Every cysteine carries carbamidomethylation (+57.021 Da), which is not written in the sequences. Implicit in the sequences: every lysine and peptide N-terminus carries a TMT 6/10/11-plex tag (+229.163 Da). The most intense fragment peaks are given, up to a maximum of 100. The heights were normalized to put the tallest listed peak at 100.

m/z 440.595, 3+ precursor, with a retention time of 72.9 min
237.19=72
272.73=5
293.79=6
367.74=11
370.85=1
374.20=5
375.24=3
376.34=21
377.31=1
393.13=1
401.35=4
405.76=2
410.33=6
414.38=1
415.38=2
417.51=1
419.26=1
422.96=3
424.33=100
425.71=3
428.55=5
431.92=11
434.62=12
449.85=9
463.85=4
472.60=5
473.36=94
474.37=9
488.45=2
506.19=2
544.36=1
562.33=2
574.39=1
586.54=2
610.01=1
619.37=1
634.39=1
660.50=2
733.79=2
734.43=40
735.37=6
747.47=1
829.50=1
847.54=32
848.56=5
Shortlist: {"FGQGDLPK": "90%"}
PTMs: only the fixed ones
Molecular formula: C55[13C]8H100N12[15N]2O16
Monoisotopic mass: 1318.7651 Da
Share of listed intensity explained: 82%
Bond coverage: 4 of 7
Precursor neutral mass: 1318.763 Da
Residues whose order the peaks leave open: F1-G4
Peak identities: {"424.33": "b6^2", "473.36": "y2", "237.19": "y2^2", "734.43": "b5", "847.54": "b6", "376.34": "y1", "434.62": "precursor-H2O^3", "367.74": "b5^2", "474.37": "y2 iso1", "735.37": "b5 iso1", "293.79": "y3^2", "848.56": "b6 iso1", "619.37": "b4"}

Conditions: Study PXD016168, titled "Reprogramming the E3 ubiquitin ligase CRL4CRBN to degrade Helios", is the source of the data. Taxon: Homo sapiens. Experimental condition: run type: fraction series; strain: Jurkat; material: cells; health: T-cell acute lymphoblastic leukemia cell line; time: 4 hours; tmt channels: vehicle (DMSO) x3, ALV1 1 µM, ALV2 1 µM; fraction: 15. The proteins had been digested by trypsin. Instrument used: Orbitrap Fusion Lumos. Fragmentation used: CID. Fragment tolerance: 0.5 m/z.